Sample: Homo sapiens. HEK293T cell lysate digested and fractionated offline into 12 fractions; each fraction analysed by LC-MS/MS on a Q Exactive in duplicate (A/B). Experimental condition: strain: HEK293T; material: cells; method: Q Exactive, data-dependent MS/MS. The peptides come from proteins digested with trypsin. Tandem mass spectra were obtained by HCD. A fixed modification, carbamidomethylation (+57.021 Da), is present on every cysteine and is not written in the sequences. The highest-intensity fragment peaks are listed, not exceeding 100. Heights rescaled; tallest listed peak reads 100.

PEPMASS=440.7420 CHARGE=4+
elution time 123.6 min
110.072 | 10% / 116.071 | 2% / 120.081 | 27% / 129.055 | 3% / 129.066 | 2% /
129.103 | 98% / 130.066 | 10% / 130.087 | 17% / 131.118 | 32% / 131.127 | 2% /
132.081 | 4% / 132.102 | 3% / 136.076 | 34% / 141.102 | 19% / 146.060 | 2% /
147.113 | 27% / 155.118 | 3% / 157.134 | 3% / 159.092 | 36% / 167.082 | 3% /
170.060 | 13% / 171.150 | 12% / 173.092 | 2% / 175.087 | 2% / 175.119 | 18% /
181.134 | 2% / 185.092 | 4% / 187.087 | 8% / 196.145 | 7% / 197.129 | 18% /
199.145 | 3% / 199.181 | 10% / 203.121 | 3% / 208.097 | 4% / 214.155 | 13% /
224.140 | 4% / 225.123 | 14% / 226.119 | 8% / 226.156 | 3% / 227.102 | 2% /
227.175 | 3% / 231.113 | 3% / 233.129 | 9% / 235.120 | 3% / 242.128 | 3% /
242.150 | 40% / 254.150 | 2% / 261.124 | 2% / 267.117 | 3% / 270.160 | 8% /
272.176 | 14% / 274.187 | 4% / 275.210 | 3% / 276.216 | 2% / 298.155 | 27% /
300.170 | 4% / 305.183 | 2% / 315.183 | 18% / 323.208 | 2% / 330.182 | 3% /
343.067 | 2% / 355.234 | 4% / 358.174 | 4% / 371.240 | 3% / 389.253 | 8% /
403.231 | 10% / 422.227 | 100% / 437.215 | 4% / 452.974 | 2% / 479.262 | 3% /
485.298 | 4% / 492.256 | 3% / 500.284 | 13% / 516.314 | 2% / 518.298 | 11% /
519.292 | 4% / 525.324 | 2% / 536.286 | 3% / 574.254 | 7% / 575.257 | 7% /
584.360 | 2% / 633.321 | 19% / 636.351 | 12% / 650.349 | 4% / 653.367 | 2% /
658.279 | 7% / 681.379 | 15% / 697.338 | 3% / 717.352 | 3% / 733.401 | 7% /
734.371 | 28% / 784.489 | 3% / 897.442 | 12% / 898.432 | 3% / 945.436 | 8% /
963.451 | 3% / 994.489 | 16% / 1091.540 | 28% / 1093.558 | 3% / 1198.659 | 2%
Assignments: 147.113 -> y1; 275.210 -> y2; 389.253 -> y3; 518.298 -> y4; 633.321 -> y5; 734.371 -> y6; 897.442 -> y7; 994.489 -> y8; 1091.540 -> y9; 242.150 -> b2; 355.234 -> b3; 129.103 -> y1-H2O; 130.087 -> y1-NH3; 371.240 -> y3-H2O; 500.284 -> y4-H2O; 717.352 -> y6-NH3; 224.140 -> b2-H2O; 225.123 -> b2-NH3; 214.155 -> a2; 323.208 -> int. KPP; 525.324 -> int. LWKP; 574.254 -> int. PPYTD; 136.076 -> immonium Y; 159.092 -> immonium W
Candidates: {"IQLWKPPYTDENKK": "firm, 99%"}
Modifications: none; Monoisotopic mass: 1758.9305 Da; Precursor error: +4.8 ppm; Explained intensity: 43%; Protein match: NEDD8 ultimate buster 1 (NUB1, Q9Y5A7); Protein positions: 20-33; Order taken from the database: I1-Q2, W4-K5